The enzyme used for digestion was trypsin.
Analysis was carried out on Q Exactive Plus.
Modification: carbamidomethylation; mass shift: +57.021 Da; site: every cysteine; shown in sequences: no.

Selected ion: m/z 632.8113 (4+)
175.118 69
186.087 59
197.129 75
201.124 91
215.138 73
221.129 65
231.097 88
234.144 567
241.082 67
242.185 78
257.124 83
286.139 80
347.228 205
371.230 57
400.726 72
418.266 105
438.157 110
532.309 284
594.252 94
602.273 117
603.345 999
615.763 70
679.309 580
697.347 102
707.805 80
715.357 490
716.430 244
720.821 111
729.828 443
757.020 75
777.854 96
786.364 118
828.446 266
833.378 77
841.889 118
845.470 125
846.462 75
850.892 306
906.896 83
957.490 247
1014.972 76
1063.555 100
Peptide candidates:
1. IKEEGTGIELTGIGSCEIANALSK with a calcium ion in place of two protons (+37.947 Da) (unlocalised) (prob. 0.90)
Measured neutral mass: 2527.216 Da
Identified fragments: int(AN) (186.09), int(LT-H2O) (197.13), y4-NH3++ (201.12), int(LT) (215.14), y2 (234.14), b2 (242.19), int(ANA) (257.12), y3 (347.23), b3 (371.23), y4 (418.27), y5 (532.31), y11++ (594.25), y6 (603.35), y13++ (679.31), b7-H2O (697.35), b7 (715.36), y7 (716.43), y14-H2O++ (720.82), y14++ (729.83), y15-NH3++ (777.85), y15++ (786.36), b8 (828.45), y16-H2O++ (841.89), y16++ (850.89), b17++ (906.90), b9 (957.49), y20++ (1014.97)